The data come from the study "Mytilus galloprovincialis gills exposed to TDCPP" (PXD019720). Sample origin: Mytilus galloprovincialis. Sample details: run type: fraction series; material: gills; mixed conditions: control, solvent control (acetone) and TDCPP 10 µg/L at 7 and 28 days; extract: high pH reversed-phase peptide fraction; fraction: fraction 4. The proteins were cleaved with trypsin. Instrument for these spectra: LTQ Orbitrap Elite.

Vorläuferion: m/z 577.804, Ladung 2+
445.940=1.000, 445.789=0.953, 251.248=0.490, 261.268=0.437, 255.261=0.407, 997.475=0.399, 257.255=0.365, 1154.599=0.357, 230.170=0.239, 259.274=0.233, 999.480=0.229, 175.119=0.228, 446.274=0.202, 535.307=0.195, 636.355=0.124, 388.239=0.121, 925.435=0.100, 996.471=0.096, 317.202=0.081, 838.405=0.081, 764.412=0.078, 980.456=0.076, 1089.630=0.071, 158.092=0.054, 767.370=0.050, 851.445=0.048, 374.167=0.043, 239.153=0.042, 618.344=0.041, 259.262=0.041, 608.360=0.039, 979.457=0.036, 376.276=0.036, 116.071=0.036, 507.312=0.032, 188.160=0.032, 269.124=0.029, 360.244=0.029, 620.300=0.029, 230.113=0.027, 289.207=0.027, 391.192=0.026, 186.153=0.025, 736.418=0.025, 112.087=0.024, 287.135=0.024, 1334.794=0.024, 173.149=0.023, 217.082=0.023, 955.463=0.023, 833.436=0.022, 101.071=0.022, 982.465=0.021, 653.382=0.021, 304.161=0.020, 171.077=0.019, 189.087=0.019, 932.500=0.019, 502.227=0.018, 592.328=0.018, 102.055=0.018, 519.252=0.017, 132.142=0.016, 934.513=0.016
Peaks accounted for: 175.119 = y1 +R; 304.161 = y2 +E; 391.192 = y3 +S; 519.252 = y4 +Q; 620.300 = y5 +T; 767.370 = y6 +F; 838.405 = y7 +A; 317.202 = b1 +(+229.16)-S; 388.239 = b2 +A; 535.307 = b3 +F; 636.355 = b4 +T; 764.412 = b5 +Q; 851.445 = b6 +S; 158.092 = y1-NH3; 287.135 = y2-NH3; 374.167 = y3-NH3; 502.227 = y4-NH3; 618.344 = b4-H2O; 833.436 = b6-H2O; 289.207 = a1; 360.244 = a2; 507.312 = a3; 608.360 = a4; 736.418 = a5; 1154.599 = precursor; 101.071 = imm Q; 102.055 = imm E; 112.087 = imm R-NH3; 230.170 = tag ion
Proposed sequence: (+229.16)-SAFTQSER
Confidence: very strong
Mods: a TMT 6/10/11-plex tag on the N-terminus
Elemental formula: C46[13C]4H80N13[15N]O17
Source protein: Myosin heavy chain (MGAL_10B062845, A0A8B6EPW8)
Location: 966-973
Organism: Mytilus galloprovincialis
Measured neutral mass: 1153.593 Da